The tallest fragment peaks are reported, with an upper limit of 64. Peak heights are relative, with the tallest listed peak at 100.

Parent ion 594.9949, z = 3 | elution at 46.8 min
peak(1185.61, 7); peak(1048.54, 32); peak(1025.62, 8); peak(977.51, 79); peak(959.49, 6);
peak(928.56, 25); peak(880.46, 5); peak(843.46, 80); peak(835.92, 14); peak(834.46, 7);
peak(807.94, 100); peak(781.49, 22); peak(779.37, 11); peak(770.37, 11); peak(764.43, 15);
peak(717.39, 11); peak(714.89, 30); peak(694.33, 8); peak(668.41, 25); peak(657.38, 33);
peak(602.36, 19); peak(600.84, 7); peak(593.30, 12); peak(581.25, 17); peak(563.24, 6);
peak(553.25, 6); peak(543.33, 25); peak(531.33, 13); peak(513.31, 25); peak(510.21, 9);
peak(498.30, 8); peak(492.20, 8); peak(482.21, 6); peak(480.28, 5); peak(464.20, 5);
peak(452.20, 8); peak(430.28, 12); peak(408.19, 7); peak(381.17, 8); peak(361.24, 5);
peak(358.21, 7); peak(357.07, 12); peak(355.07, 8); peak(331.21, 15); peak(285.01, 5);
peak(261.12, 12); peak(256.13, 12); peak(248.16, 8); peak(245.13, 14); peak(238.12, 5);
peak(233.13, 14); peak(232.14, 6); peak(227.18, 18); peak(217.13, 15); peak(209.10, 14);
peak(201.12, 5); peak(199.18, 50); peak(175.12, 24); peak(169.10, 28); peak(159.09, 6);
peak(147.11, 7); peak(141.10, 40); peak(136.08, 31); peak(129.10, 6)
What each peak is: y14(2+) at 807.94, y15(2+) at 843.46, a2 at 141.10, y11(2+) at 657.38, y12(2+) at 714.89, b2 at 169.10, y9(2+) at 543.33, y1 at 175.12, y13(2+) at 764.43, b3 at 256.13, y15-H2O(2+) at 834.46, y10(2+) at 600.84, y3-NH3 at 358.21, b3-H2O at 238.12
Sequence: PASVDLDVERNVLTVR
Confidence in the match: very high, 99%
Alternative assignments: n/a
Elemental formula: C76H131N23O26
Mass error: -0.4 ppm
Explained intensity: 37%
Backbone bonds with an ion: 8 of 15
From protein: Molecular chaperone Hsp18 (Small heat shock protein) (Hsp18, Q0RIJ5)
Location: 53-68
Species: Frankia alni

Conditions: Source species: Frankia alni ACN14a. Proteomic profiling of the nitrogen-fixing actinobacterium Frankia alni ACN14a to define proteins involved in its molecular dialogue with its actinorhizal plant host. Recorded for this sample: strain: ACN14a. Proteolysis: trypsin. Measurements were performed with Q Exactive as the instrument.